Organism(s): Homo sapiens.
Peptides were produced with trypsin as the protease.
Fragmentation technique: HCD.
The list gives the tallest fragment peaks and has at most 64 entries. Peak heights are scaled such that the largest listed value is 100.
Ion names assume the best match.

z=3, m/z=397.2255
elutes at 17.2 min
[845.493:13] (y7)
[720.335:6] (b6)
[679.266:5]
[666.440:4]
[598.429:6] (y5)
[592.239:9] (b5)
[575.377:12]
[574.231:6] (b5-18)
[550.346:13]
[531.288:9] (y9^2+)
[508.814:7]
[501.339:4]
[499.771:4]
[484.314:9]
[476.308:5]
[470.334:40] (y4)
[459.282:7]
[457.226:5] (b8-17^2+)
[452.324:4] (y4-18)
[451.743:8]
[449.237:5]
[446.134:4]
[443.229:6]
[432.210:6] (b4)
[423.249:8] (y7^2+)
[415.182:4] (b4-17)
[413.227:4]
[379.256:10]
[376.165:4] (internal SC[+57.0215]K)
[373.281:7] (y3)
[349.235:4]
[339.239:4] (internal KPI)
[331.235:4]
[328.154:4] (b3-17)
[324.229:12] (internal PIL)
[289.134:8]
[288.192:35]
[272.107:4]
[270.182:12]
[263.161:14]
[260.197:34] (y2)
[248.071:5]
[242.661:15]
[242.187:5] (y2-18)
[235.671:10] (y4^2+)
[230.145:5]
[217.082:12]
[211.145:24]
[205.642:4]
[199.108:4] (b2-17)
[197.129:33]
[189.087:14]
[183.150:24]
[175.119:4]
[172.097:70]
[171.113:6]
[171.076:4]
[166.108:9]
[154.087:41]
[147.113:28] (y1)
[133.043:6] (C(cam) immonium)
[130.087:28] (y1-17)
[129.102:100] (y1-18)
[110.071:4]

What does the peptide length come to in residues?
10 residues.

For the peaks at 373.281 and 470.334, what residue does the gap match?
The spacing of 97.053 matches proline (P), whose residue mass is 97.053.

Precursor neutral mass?
With 1.00728 as the proton mass, (m/z − 1.00728) × 3 = 1188.655 Da.

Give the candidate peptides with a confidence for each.
KSESC[+57.0215]KPILK
Est. probability: 0.99
Lower-ranked matches: nothing close

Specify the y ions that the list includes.
y1, y2, y3, y4, y5, y7 and y9.

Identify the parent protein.
Syntaxin-binding protein 5-like (STXBP5L, Q9Y2K9), residues 301 to 310.

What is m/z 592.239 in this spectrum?
The signal at m/z 592.239 corresponds to b5, namely the first 5 residues (KSESC), charge 1+.